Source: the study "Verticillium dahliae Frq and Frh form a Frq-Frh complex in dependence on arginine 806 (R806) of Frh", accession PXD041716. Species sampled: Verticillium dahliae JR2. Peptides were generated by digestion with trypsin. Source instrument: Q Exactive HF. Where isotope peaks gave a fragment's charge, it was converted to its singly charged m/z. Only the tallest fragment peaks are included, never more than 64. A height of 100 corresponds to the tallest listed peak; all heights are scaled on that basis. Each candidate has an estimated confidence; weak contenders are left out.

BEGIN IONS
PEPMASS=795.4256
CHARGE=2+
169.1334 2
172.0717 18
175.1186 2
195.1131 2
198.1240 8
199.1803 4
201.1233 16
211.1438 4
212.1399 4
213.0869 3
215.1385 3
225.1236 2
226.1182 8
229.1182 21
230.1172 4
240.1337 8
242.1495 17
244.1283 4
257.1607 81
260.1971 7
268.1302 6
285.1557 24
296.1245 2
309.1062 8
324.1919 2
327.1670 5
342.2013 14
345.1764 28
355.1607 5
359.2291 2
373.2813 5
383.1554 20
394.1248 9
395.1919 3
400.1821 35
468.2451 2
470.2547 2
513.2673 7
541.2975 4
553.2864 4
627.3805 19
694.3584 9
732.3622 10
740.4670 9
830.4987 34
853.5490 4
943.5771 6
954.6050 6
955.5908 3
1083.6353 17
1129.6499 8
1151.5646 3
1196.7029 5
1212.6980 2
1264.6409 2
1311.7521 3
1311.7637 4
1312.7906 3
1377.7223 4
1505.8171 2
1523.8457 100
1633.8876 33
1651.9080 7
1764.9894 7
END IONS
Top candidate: DDYIETLIPLLER [0.90]
Chemical formula: C72H116N16O24 | Calculated mass: 1588.8348 Da | Bond coverage: 7 of 12 | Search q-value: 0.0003 | Observed mass: 1588.837 Da | Residues whose order the peaks leave open: D1-Y3, P9-E12
Peak assignments: 175.1186 [y_1], 394.1248 [b_3], 627.3805 [y_5], 740.4670 [y_6], 853.5490 [y_7], 954.6050 [y_8], 1083.6353 [y_9], 1196.7029 [y_10]